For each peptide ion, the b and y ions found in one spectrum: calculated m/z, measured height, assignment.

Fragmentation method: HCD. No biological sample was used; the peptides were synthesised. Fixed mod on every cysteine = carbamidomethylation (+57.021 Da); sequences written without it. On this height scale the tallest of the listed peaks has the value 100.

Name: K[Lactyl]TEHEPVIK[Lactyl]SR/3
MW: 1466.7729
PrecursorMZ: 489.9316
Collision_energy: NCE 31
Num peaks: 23
175.119 69 y1
231.637 4 y3 2+
262.151 25 y2
284.640 11 b4 2+
288.179 7 y4 2+
302.171 9 b2
349.161 33 b5 2+
397.688 48 b6 2+
431.214 10 b3
462.267 59 y3
519.291 6 y8 2+
568.273 16 b4
575.351 100 y4
583.812 4 y9 2+
634.336 11 y10 2+
674.420 16 y5
697.315 35 b5
771.472 32 y6
794.368 6 b6
893.436 10 b7
900.515 8 y7
1006.520 3 b8
1037.574 1 y8

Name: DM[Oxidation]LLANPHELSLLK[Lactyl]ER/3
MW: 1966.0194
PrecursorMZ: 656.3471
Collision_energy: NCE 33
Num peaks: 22
175.119 19 y1
263.070 100 b2
304.162 5 y2
376.154 33 b3
489.238 4 b4
504.278 13 y3
598.835 37 y9 2+
617.362 17 y4
619.298 2 b11 2+
647.362 59 y10 2+
704.383 6 y11 2+
730.446 13 y5
739.902 20 y12 2+
796.444 29 y13 2+
817.478 44 y6
852.986 25 y14 2+
930.562 57 y7
1059.604 69 y8
1196.663 21 y9
1293.716 33 y10
1407.759 4 y11
1478.796 4 y12

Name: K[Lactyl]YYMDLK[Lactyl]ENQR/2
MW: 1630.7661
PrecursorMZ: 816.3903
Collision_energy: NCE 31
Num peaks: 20
175.119 81 y1
303.178 9 y2
364.187 70 b2
417.220 24 y3
430.235 2 y6 2+
527.250 52 b3
546.263 18 y4
553.269 1 y8 2+
608.284 1 b8 2+
658.291 1 b4
665.305 1 b9 2+
716.332 2 y10 2+
746.379 34 y5
773.317 4 b5
859.463 52 y6
974.490 58 y7
1086.518 2 b7
1105.531 64 y8
1268.594 100 y9
1431.657 16 y10

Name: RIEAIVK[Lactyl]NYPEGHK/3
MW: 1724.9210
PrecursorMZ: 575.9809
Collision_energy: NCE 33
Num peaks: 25
147.113 7 y1
270.192 1 b2
284.148 10 y5 2+
284.172 8 y2
341.193 19 y3
365.680 4 y6 2+
399.235 9 b3
441.774 4 b7 2+
470.236 6 y4
470.272 41 b4
498.795 1 b8 2+
522.759 5 y8 2+
567.289 100 y5
572.293 1 y9 2+
580.327 7 b9 2+
583.356 81 b5
682.425 74 b6
730.352 27 y6
844.395 41 y7
882.541 20 b7
996.584 34 b8
1044.511 20 y8
1143.579 7 y9
1159.647 5 b9
1442.764 1 b12

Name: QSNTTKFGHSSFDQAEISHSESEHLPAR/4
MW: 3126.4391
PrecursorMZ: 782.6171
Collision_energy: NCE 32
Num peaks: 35
175.119 33 y1
216.098 15 b2
297.180 25 y5 2+
330.141 1 b3
343.209 81 y3
431.188 9 b4
456.293 27 y4
469.738 3 y8 2+
521.590 11 y14 3+
532.236 6 b5
581.784 42 y10 2+
589.264 1 b16 3+
593.352 27 y5
625.300 31 y11 2+
681.842 18 y12 2+
709.663 13 y19 3+
722.394 21 y6
746.363 100 y13 2+
755.349 23 y20 3+
781.882 41 y14 2+
809.426 12 y7
823.379 20 y22 3+
845.911 19 y15 2+
903.424 25 y16 2+
938.469 12 y8
976.958 15 y17 2+
983.451 5 b18 2+
1020.474 9 y18 2+
1025.501 23 y9
1063.990 45 y19 2+
1161.031 9 y21 2+
1162.560 8 y10
1203.533 8 b22 2+
1249.592 11 y11
1362.676 8 y12

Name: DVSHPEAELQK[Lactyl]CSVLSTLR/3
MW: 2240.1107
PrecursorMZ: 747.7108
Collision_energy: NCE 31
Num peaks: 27
175.119 43 y1
288.203 14 y2
344.721 5 y6 2+
368.667 4 b7 2+
389.251 21 y3
433.188 11 b8 2+
439.194 24 b4
476.283 71 y4
489.730 10 b9 2+
536.246 2 b5
553.759 2 b10 2+
589.367 100 y5
653.817 62 b11 2+
665.289 19 b6
688.435 45 y6
736.326 27 b7
775.467 92 y7
777.349 8 b13 2+
865.369 89 b8
883.425 3 b15 2+
935.498 8 y8
977.465 1 b17 2+
978.453 56 b9
1106.511 92 b10
1135.614 2 y9
1306.627 12 b11
1553.690 2 b13

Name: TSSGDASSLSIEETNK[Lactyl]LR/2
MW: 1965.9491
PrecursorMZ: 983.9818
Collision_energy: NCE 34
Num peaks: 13
175.119 43 y1
189.087 10 b2
288.203 13 y2
703.410 15 y5
832.452 14 y6
961.495 62 y7
1074.579 36 y8
1161.611 100 y9
1274.695 37 y10
1361.727 40 y11
1448.759 34 y12
1519.796 17 y13
1634.823 12 y14

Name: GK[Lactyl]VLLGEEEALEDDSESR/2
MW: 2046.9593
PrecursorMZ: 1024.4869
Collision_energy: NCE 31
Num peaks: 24
175.119 15 y1
258.145 66 b2
262.151 10 y2
357.213 97 b3
470.297 30 b4
478.226 9 y4
583.381 21 b5
593.253 12 y5
640.403 1 b6
708.279 13 y6
769.445 7 b7
837.322 21 y7
846.384 6 y15 2+
898.488 2 b8
950.406 23 y8
1021.443 22 y9
1027.531 1 b9
1150.486 33 y10
1279.528 18 y11
1408.571 11 y12
1465.593 100 y13
1578.677 22 y14
1691.761 8 y15
1790.829 3 y16

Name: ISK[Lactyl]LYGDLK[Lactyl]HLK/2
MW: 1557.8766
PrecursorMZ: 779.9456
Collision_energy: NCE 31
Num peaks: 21
147.113 68 y1
201.123 73 b2
260.197 19 y2
397.256 49 y3
401.239 86 b3
514.324 21 b4
523.287 2 y8 2+
579.830 4 y9 2+
597.372 9 y4
677.387 2 b5
679.888 17 y10 2+
710.456 13 y5
723.404 10 y11 2+
734.408 4 b6
825.483 14 y6
849.435 8 b7
882.504 67 y7
1045.568 100 y8
1158.652 87 y9
1299.694 4 b10
1445.800 5 y11

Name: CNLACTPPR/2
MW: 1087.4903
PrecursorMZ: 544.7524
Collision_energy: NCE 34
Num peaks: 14
175.119 26 y1
272.172 14 y2
275.081 76 b2
315.655 2 y5 2+
351.174 1 y6 2+
369.224 48 y3
388.165 34 b3
459.202 6 b4
470.272 30 y4
630.303 78 y5
701.340 100 y6
720.280 1 b6
814.424 56 y7
928.467 13 y8